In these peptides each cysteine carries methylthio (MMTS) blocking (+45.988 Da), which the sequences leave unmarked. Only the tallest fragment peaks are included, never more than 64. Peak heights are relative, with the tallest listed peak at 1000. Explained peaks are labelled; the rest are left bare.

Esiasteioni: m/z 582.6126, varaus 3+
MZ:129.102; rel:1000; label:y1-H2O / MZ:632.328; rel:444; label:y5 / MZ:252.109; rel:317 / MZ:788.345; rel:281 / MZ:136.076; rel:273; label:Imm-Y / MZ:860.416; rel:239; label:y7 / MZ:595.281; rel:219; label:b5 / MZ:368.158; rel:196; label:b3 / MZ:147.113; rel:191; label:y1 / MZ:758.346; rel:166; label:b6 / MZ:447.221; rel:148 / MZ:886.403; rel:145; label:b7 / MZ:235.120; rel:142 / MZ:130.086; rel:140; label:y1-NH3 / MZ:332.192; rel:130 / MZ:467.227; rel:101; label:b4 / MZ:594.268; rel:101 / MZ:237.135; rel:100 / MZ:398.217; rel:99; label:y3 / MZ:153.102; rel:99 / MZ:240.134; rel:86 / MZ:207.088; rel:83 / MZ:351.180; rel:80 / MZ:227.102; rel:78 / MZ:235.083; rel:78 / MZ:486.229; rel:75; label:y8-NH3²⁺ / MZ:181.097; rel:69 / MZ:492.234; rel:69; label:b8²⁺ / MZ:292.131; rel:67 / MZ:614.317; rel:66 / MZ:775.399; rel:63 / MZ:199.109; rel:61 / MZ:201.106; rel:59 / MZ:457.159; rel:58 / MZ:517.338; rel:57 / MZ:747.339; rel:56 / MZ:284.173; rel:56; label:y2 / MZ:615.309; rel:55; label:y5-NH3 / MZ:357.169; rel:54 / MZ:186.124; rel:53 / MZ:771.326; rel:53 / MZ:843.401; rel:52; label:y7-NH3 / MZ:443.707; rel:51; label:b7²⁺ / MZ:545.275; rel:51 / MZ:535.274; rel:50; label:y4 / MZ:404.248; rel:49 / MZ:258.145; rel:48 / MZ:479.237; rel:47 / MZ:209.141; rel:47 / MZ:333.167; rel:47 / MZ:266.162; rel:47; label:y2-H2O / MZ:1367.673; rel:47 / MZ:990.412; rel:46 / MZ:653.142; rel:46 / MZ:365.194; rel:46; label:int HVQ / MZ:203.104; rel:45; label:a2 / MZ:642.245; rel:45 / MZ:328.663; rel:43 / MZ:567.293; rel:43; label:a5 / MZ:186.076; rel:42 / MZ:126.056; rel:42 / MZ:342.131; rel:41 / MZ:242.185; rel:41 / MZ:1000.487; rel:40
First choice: TEHVQYQPMPHNHK, 99%
Backbone bonds with an ion: 11 of 13
Source protein: L-glutamate gamma-semialdehyde dehydrogenase (LOC103514504, A0A3Q0J968)
Organism: Diaphorina citri
Order taken from the database: T1-H3

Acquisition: The specimen is from Diaphorina citri. Proteolysis was carried out with trypsin. Acquired on Q Exactive.